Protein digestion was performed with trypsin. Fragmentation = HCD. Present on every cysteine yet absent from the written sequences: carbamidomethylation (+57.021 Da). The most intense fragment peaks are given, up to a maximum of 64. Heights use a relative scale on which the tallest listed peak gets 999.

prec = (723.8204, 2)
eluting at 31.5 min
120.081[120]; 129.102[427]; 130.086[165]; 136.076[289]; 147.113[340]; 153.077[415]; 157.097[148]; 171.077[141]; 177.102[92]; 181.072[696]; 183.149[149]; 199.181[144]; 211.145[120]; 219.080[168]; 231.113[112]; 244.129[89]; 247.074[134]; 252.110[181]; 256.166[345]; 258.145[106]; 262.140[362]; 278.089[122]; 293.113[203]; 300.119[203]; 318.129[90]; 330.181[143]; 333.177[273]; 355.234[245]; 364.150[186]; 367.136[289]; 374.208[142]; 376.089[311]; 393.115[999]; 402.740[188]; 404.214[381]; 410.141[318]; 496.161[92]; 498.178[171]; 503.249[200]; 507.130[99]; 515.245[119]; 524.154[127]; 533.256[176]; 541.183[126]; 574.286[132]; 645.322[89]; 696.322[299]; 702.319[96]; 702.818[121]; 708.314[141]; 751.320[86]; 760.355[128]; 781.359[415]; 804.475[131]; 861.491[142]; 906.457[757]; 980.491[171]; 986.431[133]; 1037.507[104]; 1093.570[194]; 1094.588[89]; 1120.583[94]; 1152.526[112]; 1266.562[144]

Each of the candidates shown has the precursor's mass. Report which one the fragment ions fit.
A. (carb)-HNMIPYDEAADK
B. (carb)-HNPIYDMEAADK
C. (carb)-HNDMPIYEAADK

C, namely (carb)-HNDMPIYEAADK. The number of matched b and y ions is 8 for A, 8 for B and 14 for C.

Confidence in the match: confident
Assigned peaks: 147.113 (y1) | 262.140 (y2) | 333.177 (y3) | 404.214 (y4) | 533.256 (y5) | 696.322 (y6) | 906.457 (y8) | 1037.507 (y9) | 1152.526 (y10) | 1266.562 (y11) | 181.072 (b1) | 410.141 (b3) | 541.183 (b4) | 751.320 (b6) | 129.102 (y1-H2O) | 130.086 (y1-NH3) | 244.129 (y2-H2O) | 515.245 (y5-H2O) | 278.089 (b2-NH3) | 393.115 (b3-NH3) | 524.154 (b4-NH3) | 153.077 (a1) | 183.149 (PI-CO internal) | 211.145 (PI internal) | 219.080 (DM-CO internal) | 247.074 (DM internal) | 293.113 (YE internal) | 364.150 (YEA internal) | 374.208 (PIY internal) | 503.249 (PIYE internal) | 574.286 (PIYEA internal) | 645.322 (PIYEAA internal) | 136.076 (immonium Y)